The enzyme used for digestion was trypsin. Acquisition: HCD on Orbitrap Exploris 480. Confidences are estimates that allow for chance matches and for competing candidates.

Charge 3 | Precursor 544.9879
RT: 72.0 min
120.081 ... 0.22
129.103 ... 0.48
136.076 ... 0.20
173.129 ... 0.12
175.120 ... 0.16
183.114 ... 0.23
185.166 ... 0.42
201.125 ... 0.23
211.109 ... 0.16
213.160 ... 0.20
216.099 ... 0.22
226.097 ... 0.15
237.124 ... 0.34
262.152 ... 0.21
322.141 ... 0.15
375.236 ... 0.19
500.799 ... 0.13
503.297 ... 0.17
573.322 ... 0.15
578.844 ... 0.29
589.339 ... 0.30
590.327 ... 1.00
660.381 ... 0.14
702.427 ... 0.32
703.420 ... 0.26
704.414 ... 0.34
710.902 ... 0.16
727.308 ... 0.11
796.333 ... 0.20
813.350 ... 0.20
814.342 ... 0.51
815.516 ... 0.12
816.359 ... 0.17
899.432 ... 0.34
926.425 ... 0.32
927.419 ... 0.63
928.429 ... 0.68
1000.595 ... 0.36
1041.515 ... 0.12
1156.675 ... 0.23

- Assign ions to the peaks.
  589.339 -> y5 | 702.427 -> y6 | 815.516 -> y7 | 1000.595 -> y9 | 500.799 -> y9++ | 1156.675 -> y11 | 578.844 -> y11++ | 660.381 -> y12++ | 710.902 -> y13++ | 213.160 -> b2 | 129.103 -> y1-H2O | 185.166 -> a2 | 322.141 -> int(TYG) | 136.076 -> immonium Y

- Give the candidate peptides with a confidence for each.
    LVTYGVANLLTGQRK, 99%

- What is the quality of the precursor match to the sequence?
  The error is +3.7 ppm relative to the theoretical m/z of 544.9859.

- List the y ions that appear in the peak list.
  y5, y6, y7, y9, y11, y12 and y13.

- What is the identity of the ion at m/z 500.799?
  m/z 500.799, ion y9++, the last 9 residues (ANLLTGQRK), charge 2+.

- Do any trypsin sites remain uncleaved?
  Yes, 1; the enzyme did not cut after R14.